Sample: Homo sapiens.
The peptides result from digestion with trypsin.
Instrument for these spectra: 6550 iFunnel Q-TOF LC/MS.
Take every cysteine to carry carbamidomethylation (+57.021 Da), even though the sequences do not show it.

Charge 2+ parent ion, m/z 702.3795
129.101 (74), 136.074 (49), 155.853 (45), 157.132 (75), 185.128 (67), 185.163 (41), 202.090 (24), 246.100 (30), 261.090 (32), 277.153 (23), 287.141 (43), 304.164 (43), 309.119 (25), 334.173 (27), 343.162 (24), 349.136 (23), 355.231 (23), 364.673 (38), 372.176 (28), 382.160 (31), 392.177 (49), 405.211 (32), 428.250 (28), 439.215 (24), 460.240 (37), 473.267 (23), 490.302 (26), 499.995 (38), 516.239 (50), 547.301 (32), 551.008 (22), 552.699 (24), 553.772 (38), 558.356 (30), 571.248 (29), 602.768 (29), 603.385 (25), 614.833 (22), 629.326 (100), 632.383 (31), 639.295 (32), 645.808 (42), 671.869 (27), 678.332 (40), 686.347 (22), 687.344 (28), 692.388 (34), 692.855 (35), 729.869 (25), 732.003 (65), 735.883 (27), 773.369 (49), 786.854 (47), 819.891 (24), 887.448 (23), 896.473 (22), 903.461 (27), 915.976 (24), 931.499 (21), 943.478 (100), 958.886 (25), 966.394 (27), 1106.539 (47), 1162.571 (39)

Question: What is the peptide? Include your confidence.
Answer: IALYGLGSIPDER (99%)

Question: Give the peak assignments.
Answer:
  136.074 imm(Y)
  157.132 a2
  185.128 b2
  304.164 y2
  334.173 int(LYG)
  405.211 int(ALYG)
  516.239 y4
  553.772 y10++
  629.326 y5
  773.369 y7
  943.478 y9
  1106.539 y10